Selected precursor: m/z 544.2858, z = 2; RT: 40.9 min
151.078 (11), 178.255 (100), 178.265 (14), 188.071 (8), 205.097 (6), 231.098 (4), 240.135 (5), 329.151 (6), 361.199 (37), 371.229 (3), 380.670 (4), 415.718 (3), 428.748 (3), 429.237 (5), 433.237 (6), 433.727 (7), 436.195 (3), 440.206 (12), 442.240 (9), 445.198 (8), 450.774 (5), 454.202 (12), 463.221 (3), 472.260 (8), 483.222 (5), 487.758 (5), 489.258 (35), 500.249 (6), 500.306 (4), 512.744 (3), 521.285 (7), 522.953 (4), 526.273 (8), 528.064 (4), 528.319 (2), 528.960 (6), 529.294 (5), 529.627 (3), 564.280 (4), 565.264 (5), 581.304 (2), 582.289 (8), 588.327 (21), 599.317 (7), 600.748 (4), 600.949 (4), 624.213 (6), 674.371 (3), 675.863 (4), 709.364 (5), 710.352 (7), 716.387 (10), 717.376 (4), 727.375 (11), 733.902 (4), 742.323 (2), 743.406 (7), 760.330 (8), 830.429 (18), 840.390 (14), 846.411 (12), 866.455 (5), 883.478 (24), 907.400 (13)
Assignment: GSLNQVQRW
How sure: very high
Molecular formula: C47H74N16O14
Theoretical neutral mass: 1086.5570 Da
Mass error: +0.0 ppm
Bonds covered: 7 of 8
Precursor neutral mass: 1086.557 Da
Peak annotations: 205.097 y1, 240.135 b3-H2O, 361.199 y2, 415.718 y6++, 433.237 b8-H2O++, 433.727 b8-NH3++, 442.240 b8++, 472.260 y7++, 483.222 b5-NH3, 489.258 y3, 500.249 b5, 581.304 b6-H2O, 582.289 b6-NH3, 588.327 y4, 599.317 b6, 709.364 b7-H2O, 710.352 b7-NH3, 716.387 y5, 727.375 b7, 830.429 y6, 866.455 b8-NH3, 883.478 b8

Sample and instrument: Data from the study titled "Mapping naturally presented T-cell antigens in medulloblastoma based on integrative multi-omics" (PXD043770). The sample was taken from Homo sapiens. Conditions of this sample: material: brain tumor tissue; clinical group: medulloblastoma; extract: HLA class I immunoprecipitation (W6/32). No protease step here; the peptides were measured undigested. Instrument = Orbitrap Fusion Lumos; fragmentation = CID.